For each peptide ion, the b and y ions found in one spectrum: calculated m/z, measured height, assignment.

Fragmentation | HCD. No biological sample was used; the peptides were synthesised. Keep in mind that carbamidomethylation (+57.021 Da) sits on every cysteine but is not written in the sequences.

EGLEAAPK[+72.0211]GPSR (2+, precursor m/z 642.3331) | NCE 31
<pre>
• 175.119 <33> [y1]
• 187.071 <22> [b2]
• 300.155 <15> [b3]
• 357.201 <21> [y6 2+]
• 359.204 <3> [y3]
• 392.719 <6> [y7 2+]
• 416.225 <15> [y4]
• 429.198 <5> [b4]
• 463.235 <3> [b9 2+]
• 492.759 <1> [y9 2+]
• 500.235 <5> [b5]
• 555.277 <1> [b11 2+]
• 571.272 <5> [b6]
• 616.341 <3> [y5]
• 713.394 <100> [y6]
• 784.431 <45> [y7]
• 855.468 <35> [y8]
• 925.463 <4> [b9]
• 984.511 <22> [y9]
• 1097.595 <1> [y10]
• 1109.547 <1> [b11]
• 1154.616 <1> [y11]
</pre>

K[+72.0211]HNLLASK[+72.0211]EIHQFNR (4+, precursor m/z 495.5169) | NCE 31
<pre>
• 175.119 <100> [y1]
• 283.158 <4> [b4 2+]
• 289.162 <68> [y2]
• 338.182 <14> [b2]
• 339.700 <15> [b5 2+]
• 351.178 <6> [y5 2+]
• 407.720 <7> [y6 2+]
• 418.735 <2> [b7 2+]
• 436.230 <9> [y3]
• 452.225 <30> [b3]
• 472.241 <8> [y7 2+]
• 515.279 <2> [b12 3+]
• 564.289 <23> [y4]
• 565.309 <45> [b4]
• 572.299 <6> [y8 2+]
• 602.316 <1> [b14 3+]
• 615.815 <22> [y9 2+]
• 651.333 <44> [y10 2+]
• 678.393 <13> [b5]
• 701.348 <11> [y5]
• 708.386 <8> [b11 2+]
• 764.418 <4> [y12 2+]
• 772.415 <1> [b12 2+]
• 814.432 <12> [y6]
• 943.474 <5> [y7]
• 1143.591 <1> [y8]
</pre>

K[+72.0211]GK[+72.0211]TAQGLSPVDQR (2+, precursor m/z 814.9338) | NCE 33
<pre>
• 175.119 <44> [y1]
• 258.145 <21> [b2]
• 303.178 <100> [y2]
• 418.204 <12> [y3]
• 458.261 <69> [b3]
• 559.309 <13> [b4]
• 614.326 <57> [y5]
• 630.346 <9> [b5]
• 701.358 <52> [y6]
• 814.442 <25> [y7]
• 871.463 <83> [y8]
• 999.522 <43> [y9]
• 1070.559 <53> [y10]
• 1171.607 <58> [y11]
• 1371.723 <10> [y12]
• 1428.744 <14> [y13]
</pre>

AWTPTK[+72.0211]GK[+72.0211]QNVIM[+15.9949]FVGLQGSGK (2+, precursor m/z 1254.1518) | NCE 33
<pre>
• 147.113 <10> [y1]
• 204.134 <10> [y2]
• 258.124 <36> [b2]
• 291.166 <7> [y3]
• 348.188 <51> [y4]
• 476.246 <27> [y5]
• 589.330 <12> [y6]
• 646.352 <100> [y7]
• 745.420 <28> [y8]
• 892.489 <33> [y9]
• 1039.524 <24> [y10]
• 1075.070 <12> [y19 2+]
• 1152.588 <20> [b20 2+]
• 1152.608 <20> [y11]
• 1750.916 <12> [y16]
</pre>

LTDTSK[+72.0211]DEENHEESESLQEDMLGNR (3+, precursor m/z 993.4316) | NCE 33
<pre>
• 175.119 <29> [y1]
• 215.139 <55> [b2]
• 330.166 <26> [b3]
• 346.183 <60> [y3]
• 431.214 <24> [b4]
• 459.267 <26> [y4]
• 590.308 <90> [y5]
• 705.335 <72> [y6]
• 834.377 <94> [y7]
• 962.431 <100> [b8]
• 962.436 <100> [y8]
• 1075.520 <43> [y9]
• 1130.967 <50> [y19 2+]
• 1162.552 <69> [y10]
• 1231.025 <44> [y20 2+]
• 1274.541 <26> [y21 2+]
• 1291.595 <20> [y11]
• 1325.064 <25> [y22 2+]
• 1378.627 <57> [y12]
• 1382.578 <36> [y23 2+]
• 1507.669 <48> [y13]
• 1636.712 <24> [y14]
</pre>

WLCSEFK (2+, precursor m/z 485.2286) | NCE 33
<pre>
• 147.113 <67> [y1]
• 294.181 <63> [y2]
• 300.171 <11> [b2]
• 423.224 <8> [y3]
• 510.256 <33> [y4]
• 670.286 <97> [y5]
• 783.371 <100> [y6]
</pre>

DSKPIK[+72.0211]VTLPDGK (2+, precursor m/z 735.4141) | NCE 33
<pre>
• 147.113 <14> [y1]
• 203.066 <2> [b2]
• 204.134 <50> [y2]
• 319.161 <9> [y3]
• 331.161 <6> [b3]
• 416.214 <97> [y4]
• 428.214 <3> [b4]
• 521.811 <2> [y9 2+]
• 529.298 <18> [y5]
• 541.298 <4> [b5]
• 570.337 <38> [y10 2+]
• 630.346 <32> [y6]
• 634.385 <13> [y11 2+]
• 677.901 <7> [y12 2+]
• 729.414 <27> [y7]
• 741.414 <7> [b6]
• 840.483 <7> [b7]
• 929.530 <32> [y8]
• 941.530 <3> [b8]
• 1042.614 <9> [y9]
• 1054.614 <10> [b9]
• 1139.667 <100> [y10]
• 1266.694 <4> [b11]
</pre>

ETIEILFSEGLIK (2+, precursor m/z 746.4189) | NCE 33
<pre>
• 147.113 <21> [y1]
• 231.098 <30> [b2]
• 260.197 <21> [y2]
• 344.182 <20> [b3]
• 373.281 <6> [y3]
• 430.302 <29> [y4]
• 473.224 <29> [b4]
• 559.345 <17> [y5]
• 586.308 <5> [b5]
• 646.377 <45> [y6]
• 793.445 <77> [y7]
• 906.529 <100> [y8]
• 1019.614 <59> [y9]
• 1148.656 <49> [y10]
• 1261.740 <16> [y11]
</pre>

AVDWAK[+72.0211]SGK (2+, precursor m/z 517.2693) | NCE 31
<pre>
• 147.113 <76> [y1]
• 171.113 <60> [b2]
• 204.134 <40> [y2]
• 286.140 <30> [b3]
• 291.166 <30> [y3]
• 432.217 <1> [y7 2+]
• 444.217 <18> [b8 2+]
• 472.219 <27> [b4]
• 491.282 <61> [y4]
• 543.256 <11> [b5]
• 562.320 <29> [y5]
• 748.399 <31> [y6]
• 863.426 <100> [y7]
• 887.426 <2> [b8]
• 962.494 <4> [y8]
</pre>